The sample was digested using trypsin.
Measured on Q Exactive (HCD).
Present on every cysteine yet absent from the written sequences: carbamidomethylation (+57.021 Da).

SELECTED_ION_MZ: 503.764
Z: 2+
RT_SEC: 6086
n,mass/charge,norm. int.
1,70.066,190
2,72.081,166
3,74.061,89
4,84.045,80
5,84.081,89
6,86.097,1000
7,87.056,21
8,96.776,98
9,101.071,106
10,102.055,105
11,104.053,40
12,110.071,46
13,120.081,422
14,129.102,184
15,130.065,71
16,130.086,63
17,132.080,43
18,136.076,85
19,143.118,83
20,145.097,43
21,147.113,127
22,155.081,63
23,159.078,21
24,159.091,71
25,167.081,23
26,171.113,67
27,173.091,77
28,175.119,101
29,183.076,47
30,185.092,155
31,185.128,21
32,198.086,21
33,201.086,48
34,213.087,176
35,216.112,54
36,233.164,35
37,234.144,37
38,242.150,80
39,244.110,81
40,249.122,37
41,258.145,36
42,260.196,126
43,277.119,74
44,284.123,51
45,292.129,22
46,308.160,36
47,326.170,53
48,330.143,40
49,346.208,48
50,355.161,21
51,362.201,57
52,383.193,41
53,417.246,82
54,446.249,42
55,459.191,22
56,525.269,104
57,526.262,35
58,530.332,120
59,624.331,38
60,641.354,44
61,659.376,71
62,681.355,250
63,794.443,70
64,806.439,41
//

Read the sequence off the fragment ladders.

Neutral mass 1005.513 Da (precursor m/z 503.764, 2+).

For the y series, read from the C-terminus and start from water plus a proton (19.018):
y1 147.113: +128.095 = K
y2 234.144: +87.031 = S
y 362.201: +128.057 = maybe Q, or A + G; order not shown
y 525.269: +163.068 = Y
y 624.331: +99.062 = V
y 681.355: +57.024 = G
y 794.443: +113.088 = L/I
Whole peptide (MH+) minus the last y ion: 212.08 = maybe D + P; order not shown

b-ion ladder, read starting at the N-terminus, from a single proton (1.007):
b2 213.087: +212.080 = maybe D + P; order not shown
b3 326.170: +113.083 = L/I
b4 383.193: +57.023 = G

What the steps support is {212.080}LGVY{128.057}SK; they leave the rest open. Leu and Ile weigh the same, so both are written L.

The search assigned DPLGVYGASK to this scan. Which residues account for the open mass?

Gap 212.080 -> DP (212.080)
Gap 128.057 -> GA (128.059)
Its calculated mass is 1005.513 Da, and the precursor gives 1005.513.

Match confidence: 0.99
Annotation:
70.066 Imm-P
72.081 Imm-V
84.081 Imm-K-17
86.097 Imm-L/I
129.102 y(1)-18
130.086 y(1)-17
136.076 Imm-Y
143.118 internal-LG-28
147.113 y(1)
159.078 internal-AS
171.113 internal-LG
185.092 a(2)
213.087 b(2)
234.144 y(2)
292.129 internal-YGA
308.160 b(3)-18
326.170 b(3)
362.201 y(4)
383.193 b(4)
446.249 y(9)^2+
525.269 y(5)
624.331 y(6)
681.355 y(7)
794.443 y(8)